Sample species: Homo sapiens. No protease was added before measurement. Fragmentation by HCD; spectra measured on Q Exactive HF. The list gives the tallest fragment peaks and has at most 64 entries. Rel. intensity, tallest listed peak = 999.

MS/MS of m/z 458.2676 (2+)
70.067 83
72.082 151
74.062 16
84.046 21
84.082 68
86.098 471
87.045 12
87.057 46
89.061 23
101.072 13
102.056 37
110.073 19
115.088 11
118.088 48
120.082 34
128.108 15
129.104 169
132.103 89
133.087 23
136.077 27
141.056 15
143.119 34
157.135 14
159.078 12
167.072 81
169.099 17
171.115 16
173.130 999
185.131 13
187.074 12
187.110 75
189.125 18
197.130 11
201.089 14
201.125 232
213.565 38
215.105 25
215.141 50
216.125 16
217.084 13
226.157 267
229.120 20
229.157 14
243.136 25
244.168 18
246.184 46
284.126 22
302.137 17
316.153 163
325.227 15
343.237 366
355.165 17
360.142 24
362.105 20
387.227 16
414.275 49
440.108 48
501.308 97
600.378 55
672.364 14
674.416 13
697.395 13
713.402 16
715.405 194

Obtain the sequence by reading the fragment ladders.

Charge 2+ and m/z 458.2676 put the neutral mass of the precursor at 914.521 Da.

The y series is read from the C-terminus and starts from water plus a proton (19.018):
y1 118.088: +99.070 = V
y2 246.184: +128.096 = K
y3 343.237: +97.053 = P
y4 414.275: +71.038 = A
y5 501.308: +87.033 = S
y6 600.378: +99.070 = V
y7 715.405: +115.027 = D
From: last y ion; to: whole peptide (MH+); difference: 200.12 = a mass that would fit L/I + S, or T + V

Start at 1.007 (a proton) and follow the b series from the N-terminus:
b2 201.125: +200.118 = a mass that would fit L/I + S, or T + V
b3 316.153: +115.028 = D

These steps get as far as <200.118>DVSAPKV, leaving the gaps open.

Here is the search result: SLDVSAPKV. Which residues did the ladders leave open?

SL accounts for the 200.118 gap (calc. 200.116).
Total: 914.507 Da calculated, 914.521 Da from the precursor.

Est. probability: 0.99
Labelled peaks: immonium P 70.067, immonium V 72.082, immonium K-NH3 84.082, immonium L/I 86.098, y(1) 118.088, int. SA 159.078, int. AP 169.099, a(2) 173.130, int. VS 187.110, b(2) 201.125, int. DV 215.105, int. PK 226.157, int. LD 229.120, y(2)-NH3 229.157, y(2) 246.184, int. DVS-H2O 284.126, int. DVS 302.137, b(3) 316.153, y(3)-H2O 325.227, y(3) 343.237, y(4) 414.275, y(5) 501.308, y(6) 600.378, y(7)-H2O 697.395, y(7) 715.405